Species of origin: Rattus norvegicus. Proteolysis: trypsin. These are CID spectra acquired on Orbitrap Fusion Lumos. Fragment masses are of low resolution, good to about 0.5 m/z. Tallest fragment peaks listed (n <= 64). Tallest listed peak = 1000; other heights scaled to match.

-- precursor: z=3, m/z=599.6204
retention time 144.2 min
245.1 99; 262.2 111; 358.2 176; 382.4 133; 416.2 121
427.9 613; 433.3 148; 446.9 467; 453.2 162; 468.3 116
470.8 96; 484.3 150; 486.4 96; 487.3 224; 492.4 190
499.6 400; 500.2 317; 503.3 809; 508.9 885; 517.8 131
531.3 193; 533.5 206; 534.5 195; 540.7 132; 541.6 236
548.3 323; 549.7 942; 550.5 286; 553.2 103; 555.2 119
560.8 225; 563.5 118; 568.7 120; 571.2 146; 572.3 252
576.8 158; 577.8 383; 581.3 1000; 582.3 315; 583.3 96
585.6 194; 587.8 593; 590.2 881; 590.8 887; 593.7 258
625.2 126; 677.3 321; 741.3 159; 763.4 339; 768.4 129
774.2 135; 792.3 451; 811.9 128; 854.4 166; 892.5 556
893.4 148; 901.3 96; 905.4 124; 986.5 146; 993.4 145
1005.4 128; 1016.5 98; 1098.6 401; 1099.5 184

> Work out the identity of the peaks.
262.2 [y2 +SR], 433.3 [y4 +GN], 548.3 [y5 +D], 677.3 [y6 +E], 792.3 [y7 +D], 905.4 [y8 +L], 453.2 [y8++], 517.8 [y9++ +E], 487.3 [b3 +[+229.1629]-ADA], 763.4 [b5 +LY], 892.5 [b6 +E], 503.3 [b7++ +L], 560.8 [b8++ +D], 768.4 [b12++], 811.9 [b13++ +S], 245.1 [y2-NH3], 358.2 [y3-H2O], 1016.5 [y9-H2O], 416.2 [b2 or y4-NH3], 593.7 [prec-H2O+++], 893.4 [b6 13C]

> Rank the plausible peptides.
[+229.1629]-ADALYELDEDGNSR [99%]

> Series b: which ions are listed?
b3, b5, b6, b7, b8, b12 and b13.

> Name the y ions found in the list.
y2, y4, y5, y6, y7, y8 and y9.

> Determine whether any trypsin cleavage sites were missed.
There are none.

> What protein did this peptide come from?
GPI ethanolamine phosphate transferase 1 (Pign, A6JST6), residues 56 to 69; number of other genes with the same peptide: 1.